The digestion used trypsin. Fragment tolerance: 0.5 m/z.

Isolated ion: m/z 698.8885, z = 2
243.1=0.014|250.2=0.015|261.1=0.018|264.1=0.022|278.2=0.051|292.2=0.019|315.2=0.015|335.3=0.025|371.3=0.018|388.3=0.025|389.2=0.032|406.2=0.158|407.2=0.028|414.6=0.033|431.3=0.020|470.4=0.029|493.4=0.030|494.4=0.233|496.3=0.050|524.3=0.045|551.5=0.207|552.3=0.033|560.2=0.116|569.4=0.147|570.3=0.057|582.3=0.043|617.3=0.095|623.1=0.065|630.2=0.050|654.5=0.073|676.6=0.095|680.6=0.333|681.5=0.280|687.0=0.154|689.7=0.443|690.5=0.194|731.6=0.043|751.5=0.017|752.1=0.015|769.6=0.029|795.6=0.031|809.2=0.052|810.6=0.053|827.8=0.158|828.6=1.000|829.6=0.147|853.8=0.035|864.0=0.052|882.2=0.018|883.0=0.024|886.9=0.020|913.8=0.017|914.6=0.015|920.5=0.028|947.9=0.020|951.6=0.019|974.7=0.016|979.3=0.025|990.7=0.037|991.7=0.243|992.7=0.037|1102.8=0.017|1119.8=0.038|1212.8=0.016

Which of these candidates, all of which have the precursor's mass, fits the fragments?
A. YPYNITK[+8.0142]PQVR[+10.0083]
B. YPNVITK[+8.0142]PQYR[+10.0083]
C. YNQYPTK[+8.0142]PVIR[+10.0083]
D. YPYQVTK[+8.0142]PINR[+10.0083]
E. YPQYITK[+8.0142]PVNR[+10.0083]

YNQYPTK[+8.0142]PVIR[+10.0083], candidate C.

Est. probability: 0.99
Annotation:
a2 250.2
b2-NH3 261.1
b2 278.2
b3-H2O 388.3
b3-NH3 389.2
b3 406.2
b3 isotope 407.2
y4 494.4
y8^2 496.3
y9-H2O^2 551.5
b4 569.4
b4 isotope 570.3
y10^2 617.3
prec-H2O^2 689.7
y6 731.6
y7-H2O 810.6
y7 828.6
y7 isotope 829.6
y8 991.7
y8 isotope 992.7
y9 1119.8
b10 1212.8